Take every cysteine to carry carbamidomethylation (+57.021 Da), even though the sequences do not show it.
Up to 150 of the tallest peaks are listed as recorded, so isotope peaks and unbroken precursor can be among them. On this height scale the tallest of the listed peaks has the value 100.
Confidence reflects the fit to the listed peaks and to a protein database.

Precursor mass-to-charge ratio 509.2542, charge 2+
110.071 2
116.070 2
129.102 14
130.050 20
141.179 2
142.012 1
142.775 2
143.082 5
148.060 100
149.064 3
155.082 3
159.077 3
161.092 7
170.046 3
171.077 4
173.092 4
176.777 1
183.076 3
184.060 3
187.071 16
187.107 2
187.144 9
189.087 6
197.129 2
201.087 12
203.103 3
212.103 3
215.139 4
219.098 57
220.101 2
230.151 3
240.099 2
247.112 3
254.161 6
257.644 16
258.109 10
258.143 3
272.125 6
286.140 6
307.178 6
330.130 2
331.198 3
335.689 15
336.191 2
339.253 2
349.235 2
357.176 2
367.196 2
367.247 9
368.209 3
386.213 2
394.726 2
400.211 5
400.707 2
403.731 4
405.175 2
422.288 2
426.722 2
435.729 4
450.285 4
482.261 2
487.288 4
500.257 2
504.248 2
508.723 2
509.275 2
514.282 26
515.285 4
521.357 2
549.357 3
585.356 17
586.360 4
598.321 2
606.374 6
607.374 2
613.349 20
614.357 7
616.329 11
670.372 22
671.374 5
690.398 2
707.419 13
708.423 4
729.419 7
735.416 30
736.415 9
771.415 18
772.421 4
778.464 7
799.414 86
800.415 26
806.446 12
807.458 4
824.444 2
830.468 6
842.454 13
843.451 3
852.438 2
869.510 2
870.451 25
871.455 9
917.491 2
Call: RPIM(ox)VGEAE [0.99]
Modifications: oxidation on M4; Formula: C42H72N12O15S; Calculated mass: 1016.4961 Da; Precursor error: -2.2 ppm; Explained intensity: 76%; Cleavages seen: 7 of 8; Source protein: Cathepsin propeptide inhibitor domain-containing protein (RvY_04221-1, A0A1D1UWN4); Residues whose order the peaks leave open: R1-P2
Peak labels: {"130.05": "y1-H2O", "148.06": "y1", "149.06": "y1 iso1", "159.08": "int(GE-CO)", "187.07": "int(GE)", "201.09": "y2-H2O", "219.10": "y2", "220.10": "y2 iso1", "240.10": "int(GEA-H2O)", "247.11": "int(M(ox)V)", "254.16": "b2", "257.64": "b4++", "258.11": "int(GEA)", "286.14": "int(VGE)", "307.18": "b5++", "330.13": "y3-H2O", "335.69": "b6++", "336.19": "b6++ iso1", "339.25": "a3", "349.24": "b3-H2O", "357.18": "int(VGEA)", "367.25": "b3", "400.21": "b7++", "426.72": "b8-H2O++", "435.73": "b8++", "450.29": "b4-CH4SO", "514.28": "b4", "515.29": "b4 iso1", "585.36": "a5", "586.36": "a5 iso1", "606.37": "b6-CH4SO", "607.37": "b6-CH4SO iso1", "613.35": "b5", "614.36": "b5 iso1", "670.37": "b6", "671.37": "b6 iso1", "735.42": "b7-CH4SO", "736.42": "b7-CH4SO iso1", "771.42": "a7", "772.42": "a7 iso1", "799.41": "b7", "800.42": "b7 iso1", "842.45": "a8", "843.45": "a8 iso1", "852.44": "b8-H2O", "870.45": "b8", "871.46": "b8 iso1"}

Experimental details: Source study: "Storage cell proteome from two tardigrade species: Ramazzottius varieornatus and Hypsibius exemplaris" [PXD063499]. Species listed for the study: Ramazzottius varieornatus and Hypsibius exemplaris. The sample: material: storage cells; treatment: starved 48 h. Digestion: trypsin. MS/MS on Orbitrap Exploris 480, fragmentation by HCD.